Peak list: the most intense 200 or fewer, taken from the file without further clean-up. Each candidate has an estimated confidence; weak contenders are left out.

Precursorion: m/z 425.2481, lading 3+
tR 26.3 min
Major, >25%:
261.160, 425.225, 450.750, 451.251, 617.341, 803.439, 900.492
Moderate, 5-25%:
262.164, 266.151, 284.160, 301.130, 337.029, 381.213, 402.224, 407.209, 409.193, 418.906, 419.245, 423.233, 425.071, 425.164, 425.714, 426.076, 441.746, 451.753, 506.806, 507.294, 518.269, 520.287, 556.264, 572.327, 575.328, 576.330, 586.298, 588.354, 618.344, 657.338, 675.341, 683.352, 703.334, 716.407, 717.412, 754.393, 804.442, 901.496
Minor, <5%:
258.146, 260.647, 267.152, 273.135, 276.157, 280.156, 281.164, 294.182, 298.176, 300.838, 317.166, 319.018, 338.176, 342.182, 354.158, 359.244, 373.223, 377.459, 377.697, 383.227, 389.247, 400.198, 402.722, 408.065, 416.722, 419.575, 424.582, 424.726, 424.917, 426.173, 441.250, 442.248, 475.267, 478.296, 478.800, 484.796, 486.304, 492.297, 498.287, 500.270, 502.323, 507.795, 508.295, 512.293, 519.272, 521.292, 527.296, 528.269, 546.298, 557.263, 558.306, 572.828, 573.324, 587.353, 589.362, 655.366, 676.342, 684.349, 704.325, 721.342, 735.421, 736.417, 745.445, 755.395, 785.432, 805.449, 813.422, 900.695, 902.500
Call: LFLPSVVHYAK
How sure: 99%
Calculated monoisotopic mass: 1272.7230 Da
Precursor error: -0.4 ppm
Intensity explained: 61%
Bonds covered: 7 of 10
Source protein: Chaperone protein HscA homolog (hscA, A0AAE6KU30)
Protein positions: 50-60
Identified fragments: y3+ at 381.213, y4+ at 518.269, y5+ at 617.341, y6+ at 716.407, y7+ at 803.439, y7++ at 402.224, y8+ at 900.492, y8++ at 450.750, y8+++ at 300.838, y9++ at 507.294, b2+ at 261.160, y7-H2O+ at 785.432, y8-H2O++ at 441.746, y9-H2O++ at 498.287, prec-H2O+++ at 419.245, internal-PSV-H2O at 266.151, internal-HY-CO at 273.135, internal-PSV at 284.160, internal-LPS at 298.176, internal-HY at 301.130, internal-PSVV at 383.227, internal-VHY at 400.198, internal-SVVH at 423.233, internal-PSVVH at 520.287, internal-PSVVHY at 683.352, b2+ M+1 at 262.164, internal-PSV-H2O M+1 at 267.152, y7++ M+1 at 402.722, prec-H2O+++ M+1 at 419.575, y8-H2O++ M+1 at 442.248, y8++ M+1 at 451.251, y8++ M+2 at 451.753, y9++ M+1 at 507.795, y9++ M+2 at 508.295, y4+ M+1 at 519.272, internal-PSVVH M+1 at 521.292, y5+ M+1 at 618.344, y6+ M+1 at 717.412, y7+ M+1 at 804.442, y7+ M+2 at 805.449, y8+ M+1 at 901.496, y8+ M+2 at 902.500

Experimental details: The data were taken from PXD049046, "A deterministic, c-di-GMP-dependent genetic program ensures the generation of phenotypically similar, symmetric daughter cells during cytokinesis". Sampled organism(s): Myxococcus xanthus. Recorded for this sample: material: cells; treatment: biotin 100 µM and cephalexin 35 µg/ml; time: 4 h; medium: 1% CTT liquid medium; extract: streptavidin enrichment of biotinylated proteins, on-bead tryptic digest. Digestion was done with trypsin. Which instrument and fragmentation? Orbitrap Exploris 480 and HCD.